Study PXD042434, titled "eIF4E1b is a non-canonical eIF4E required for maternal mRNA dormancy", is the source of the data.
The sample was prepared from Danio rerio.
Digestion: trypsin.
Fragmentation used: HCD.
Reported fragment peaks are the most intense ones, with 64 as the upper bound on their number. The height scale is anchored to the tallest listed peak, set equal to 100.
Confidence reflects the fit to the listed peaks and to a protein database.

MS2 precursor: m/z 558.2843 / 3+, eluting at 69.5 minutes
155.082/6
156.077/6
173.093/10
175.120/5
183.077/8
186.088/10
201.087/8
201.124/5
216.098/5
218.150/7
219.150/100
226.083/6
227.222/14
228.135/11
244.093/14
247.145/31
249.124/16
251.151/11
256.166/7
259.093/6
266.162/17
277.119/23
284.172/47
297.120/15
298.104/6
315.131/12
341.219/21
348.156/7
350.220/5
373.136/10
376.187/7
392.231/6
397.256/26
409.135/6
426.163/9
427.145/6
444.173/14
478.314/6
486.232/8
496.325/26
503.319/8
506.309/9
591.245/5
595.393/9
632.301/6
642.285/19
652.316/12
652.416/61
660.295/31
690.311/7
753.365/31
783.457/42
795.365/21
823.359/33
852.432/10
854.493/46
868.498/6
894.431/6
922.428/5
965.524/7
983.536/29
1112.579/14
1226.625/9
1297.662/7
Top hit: VFEANEEAMGVVLHK
P(correct): 99%
Modified residues: none
Mass error: +1.2 ppm
Matched intensity: 68%
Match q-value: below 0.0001
Protein: Mitochondrial import inner membrane translocase subunit TIM44 (timm44, Q5BLH8)
Location: 223-237
Precursor neutral mass: 1671.831 Da
Assigned peaks:
a2: 219.150
y6: 652.416
y2: 284.172
y8: 854.493
y7: 783.457
b2: 247.145
y9: 983.536
y3: 397.256
y4: 496.325
int. FE: 277.119
y2-18: 266.162
int. FE-28: 249.124
int. EAN-18: 297.120
int. NE: 244.093
int. EANE: 444.173
y10: 1112.579
int. EAN: 315.131
int. LH: 251.151
int. NEE: 373.136
int. EA-28: 173.093
int. AN: 186.088
y5: 595.393
y11: 1226.625
int. EA: 201.087
int. EA-18: 183.077
int. FEA: 348.156
b3: 376.187
y12: 1297.662
b6: 690.311
y9-18: 965.524
int. GVV: 256.166
y4-18: 478.314
y7^2: 392.231
int. NE-18: 226.083
int. EE: 259.093
int. VLH: 350.220
int. NE-28: 216.098